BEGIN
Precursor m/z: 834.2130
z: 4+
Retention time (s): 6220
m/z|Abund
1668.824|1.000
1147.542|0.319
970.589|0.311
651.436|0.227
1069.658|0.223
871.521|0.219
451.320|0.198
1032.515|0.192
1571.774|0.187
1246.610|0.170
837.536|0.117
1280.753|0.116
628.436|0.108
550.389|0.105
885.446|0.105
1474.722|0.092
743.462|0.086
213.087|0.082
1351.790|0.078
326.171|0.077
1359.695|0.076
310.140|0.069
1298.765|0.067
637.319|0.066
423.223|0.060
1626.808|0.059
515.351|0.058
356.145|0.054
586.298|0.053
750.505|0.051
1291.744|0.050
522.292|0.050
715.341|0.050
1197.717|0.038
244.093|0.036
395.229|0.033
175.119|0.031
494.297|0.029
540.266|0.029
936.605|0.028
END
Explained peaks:
451.320	y1
550.389	y2
651.436	y3
750.505	y4
837.536	y5
936.605	y6
1291.744	y9
515.351	b2
628.436	b3
743.462	b4
871.521	b5
970.589	b6
1069.658	b7
1197.717	b8
1298.765	b9
1280.753	b9-H2O
1351.790	b10-H2O
213.087	internal DP
244.093	internal DQ
356.145	internal PEE
Putative peptide: (+304.21)-PLIDQVVQTALSETQDPEEVSVTVK(+304.21) [very high, 99%]
Mods: a TMTpro tag on the N-terminus and a TMTpro tag on K25
Monoisotopic mass: 3332.8212 Da
Precursor error: +0.5 ppm
Share of listed intensity explained: 45%
Source protein: Clathrin heavy chain 1 (Cltc, P11442)
Species: Rattus norvegicus
Observed mass: 3332.823 Da

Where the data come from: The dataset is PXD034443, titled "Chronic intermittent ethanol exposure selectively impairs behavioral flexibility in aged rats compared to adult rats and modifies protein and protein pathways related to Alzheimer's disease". This one is from Rattus norvegicus. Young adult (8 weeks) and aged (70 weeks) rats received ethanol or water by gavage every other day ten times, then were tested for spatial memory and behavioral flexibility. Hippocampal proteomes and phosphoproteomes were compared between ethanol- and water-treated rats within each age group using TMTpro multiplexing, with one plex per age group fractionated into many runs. Sample details: material: hippocampus; time: aged (70 weeks old at start); tmt mix: ethanol gavage and water gavage rats; fraction: 3. Digestion was done with trypsin. Data were collected on Q Exactive HF.